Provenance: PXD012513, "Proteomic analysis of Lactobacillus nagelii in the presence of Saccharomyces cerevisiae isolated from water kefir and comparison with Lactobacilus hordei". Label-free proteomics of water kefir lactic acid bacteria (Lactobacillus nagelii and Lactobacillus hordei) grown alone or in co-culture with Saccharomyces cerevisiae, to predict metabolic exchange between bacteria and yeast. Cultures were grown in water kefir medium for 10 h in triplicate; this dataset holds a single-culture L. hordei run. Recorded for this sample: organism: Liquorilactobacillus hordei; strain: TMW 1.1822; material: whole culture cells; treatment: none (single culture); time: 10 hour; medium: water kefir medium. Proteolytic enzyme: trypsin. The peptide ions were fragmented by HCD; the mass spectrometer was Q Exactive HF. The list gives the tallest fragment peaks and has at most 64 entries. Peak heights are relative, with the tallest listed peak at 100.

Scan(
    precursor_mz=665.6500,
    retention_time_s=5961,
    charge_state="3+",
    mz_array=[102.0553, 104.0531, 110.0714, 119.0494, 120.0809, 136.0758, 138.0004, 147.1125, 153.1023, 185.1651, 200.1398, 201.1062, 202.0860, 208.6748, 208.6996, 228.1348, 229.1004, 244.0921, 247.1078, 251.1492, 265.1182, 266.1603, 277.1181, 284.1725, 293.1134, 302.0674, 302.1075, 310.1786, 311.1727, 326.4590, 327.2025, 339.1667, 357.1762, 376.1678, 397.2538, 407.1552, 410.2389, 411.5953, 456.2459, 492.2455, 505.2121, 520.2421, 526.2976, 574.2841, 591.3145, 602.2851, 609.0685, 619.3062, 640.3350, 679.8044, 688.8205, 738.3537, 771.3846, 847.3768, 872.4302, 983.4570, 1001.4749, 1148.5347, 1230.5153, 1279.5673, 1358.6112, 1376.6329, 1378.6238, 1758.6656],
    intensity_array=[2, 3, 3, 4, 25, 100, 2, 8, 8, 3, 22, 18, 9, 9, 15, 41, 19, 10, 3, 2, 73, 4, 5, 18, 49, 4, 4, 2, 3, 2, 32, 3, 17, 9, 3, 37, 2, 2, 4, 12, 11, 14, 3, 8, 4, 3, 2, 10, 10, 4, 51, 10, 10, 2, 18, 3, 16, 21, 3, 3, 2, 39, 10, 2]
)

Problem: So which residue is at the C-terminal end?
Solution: Lysine (K)

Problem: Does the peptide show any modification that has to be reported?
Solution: The answer is no.

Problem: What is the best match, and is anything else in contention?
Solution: YENLVPMFETMNELHK, 99%

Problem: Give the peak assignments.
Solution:
147.1125,y1
284.1725,y2
397.2538,y3
526.2976,y4
640.3350,y5
771.3846,y6
872.4302,y7
1001.4749,y8
1148.5347,y9
1279.5673,y10
1376.6329,y11
688.8205,y11++
738.3537,y12++
293.1134,b2
407.1552,b3
520.2421,b4
619.3062,b5
266.1603,y2-H2O
983.4570,y8-H2O
1358.6112,y11-H2O
679.8044,y11-H2O++
602.2851,b5-NH3
265.1182,a2
492.2455,a4
591.3145,a5
200.1398,int(NL-CO)
201.1062,int(PM-CO)
228.1348,int(NL)
229.1004,int(PM)
244.0921,int(EN)
251.1492,int(LH)
277.1181,int(FE)
327.2025,int(NLV)
339.1667,int(ENL-H2O)
357.1762,int(ENL)
376.1678,int(PMF)
456.2459,int(ENLV)
505.2121,int(PMFE)
102.0553,Imm-E
104.0531,Imm-M
110.0714,Imm-H
120.0809,Imm-F
136.0758,Imm-Y

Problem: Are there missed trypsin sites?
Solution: No missed cleavages.

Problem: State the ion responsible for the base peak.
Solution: The ion Imm-Y accounts for m/z 136.0758: the immonium ion of tyrosine.